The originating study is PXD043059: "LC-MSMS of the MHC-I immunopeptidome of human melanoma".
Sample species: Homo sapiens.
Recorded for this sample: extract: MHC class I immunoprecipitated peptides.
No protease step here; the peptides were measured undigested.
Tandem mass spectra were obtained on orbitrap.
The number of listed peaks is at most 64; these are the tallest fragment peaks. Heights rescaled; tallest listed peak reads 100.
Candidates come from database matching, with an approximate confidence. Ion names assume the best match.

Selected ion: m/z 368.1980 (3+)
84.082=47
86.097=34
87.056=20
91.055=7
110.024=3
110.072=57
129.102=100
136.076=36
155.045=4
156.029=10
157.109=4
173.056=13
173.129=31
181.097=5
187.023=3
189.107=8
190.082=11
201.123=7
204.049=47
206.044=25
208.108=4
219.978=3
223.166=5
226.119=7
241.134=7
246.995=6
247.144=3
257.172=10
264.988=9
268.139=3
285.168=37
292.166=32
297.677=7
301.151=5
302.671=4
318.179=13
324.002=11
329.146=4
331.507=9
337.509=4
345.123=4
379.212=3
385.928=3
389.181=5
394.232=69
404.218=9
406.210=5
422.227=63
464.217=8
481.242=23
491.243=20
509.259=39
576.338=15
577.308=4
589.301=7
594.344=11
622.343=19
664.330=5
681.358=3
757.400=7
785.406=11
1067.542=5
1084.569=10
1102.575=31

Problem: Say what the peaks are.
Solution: Imm-K-NH3 = 84.082; Imm-L/I = 86.097; Imm-N = 87.056; Imm-H = 110.072; Imm-Y = 136.076; y2-NH3 = 173.056; int(SI-CO) = 173.129; y2 = 190.082; int(SI) = 201.123; a2 = 257.172; b2-NH3 = 268.139; b2 = 285.168; int(YK) = 292.166; y3-NH3 = 301.151; b5-H2O++ = 302.671; y3 = 318.179; a3 = 394.232; b3-H2O = 404.218; int(YKN) = 406.210; b3 = 422.227; y4-NH3 = 464.217; y4 = 481.242; b4-H2O = 491.243; b4 = 509.259; a5 = 594.344; b5 = 622.343; y6-NH3 = 664.330; y6 = 681.358; b6 = 785.406; prec = 1102.575

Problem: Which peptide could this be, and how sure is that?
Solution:
1. RQHSIYKNG	firm, 99%

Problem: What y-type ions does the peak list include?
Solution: y2, y3, y4 and y6.

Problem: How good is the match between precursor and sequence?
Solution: The calculated m/z is 368.1966, so the error is +3.8 ppm.

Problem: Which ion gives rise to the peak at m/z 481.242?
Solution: The annotation at m/z 481.242 is y4, which stands for the last 4 residues (YKNG), charge 1+.